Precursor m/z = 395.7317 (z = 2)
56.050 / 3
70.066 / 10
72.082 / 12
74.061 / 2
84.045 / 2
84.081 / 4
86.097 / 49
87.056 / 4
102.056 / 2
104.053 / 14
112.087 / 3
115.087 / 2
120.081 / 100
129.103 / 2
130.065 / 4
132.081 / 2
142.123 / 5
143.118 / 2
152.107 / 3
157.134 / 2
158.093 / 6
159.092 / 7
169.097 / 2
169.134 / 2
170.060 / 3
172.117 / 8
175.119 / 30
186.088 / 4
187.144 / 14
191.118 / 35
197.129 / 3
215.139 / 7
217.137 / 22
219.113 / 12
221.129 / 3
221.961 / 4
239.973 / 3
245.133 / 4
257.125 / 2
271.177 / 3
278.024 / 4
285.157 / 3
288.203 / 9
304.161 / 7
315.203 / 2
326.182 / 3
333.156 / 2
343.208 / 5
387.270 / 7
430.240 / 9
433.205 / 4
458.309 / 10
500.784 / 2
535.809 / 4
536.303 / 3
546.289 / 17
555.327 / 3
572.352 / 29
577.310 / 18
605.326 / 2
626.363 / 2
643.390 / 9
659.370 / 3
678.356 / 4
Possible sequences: {"FANAVLR": "99%"}
Modifications: none
Elemental formula: C36H59N11O9
Precursor error: -1.1 ppm
Bond coverage: 6 of 6
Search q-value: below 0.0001
Organism: Frankia alni
Observed mass: 789.449 Da
Marked peaks:
120.081 → Imm-F
86.097 → Imm-L/I
191.118 → a2
175.119 → y1
572.352 → y5
219.113 → b2
72.082 → Imm-V
458.309 → y4
643.390 → y6
288.203 → y2
387.270 → y3
158.093 → y1-NH3
87.056 → Imm-N
186.088 → internal-AN
555.327 → y5-NH3
271.177 → y2-NH3
285.157 → internal-NAV
112.087 → Imm-R-NH3
626.363 → y6-NH3
257.125 → internal-ANA
333.156 → b3

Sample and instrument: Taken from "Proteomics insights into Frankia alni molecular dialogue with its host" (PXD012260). Derived from Frankia alni ACN14a. Sample conditions: strain: ACN14a. The proteins underwent trypsin digestion. The mass spectrometer used for acquisition was Q Exactive.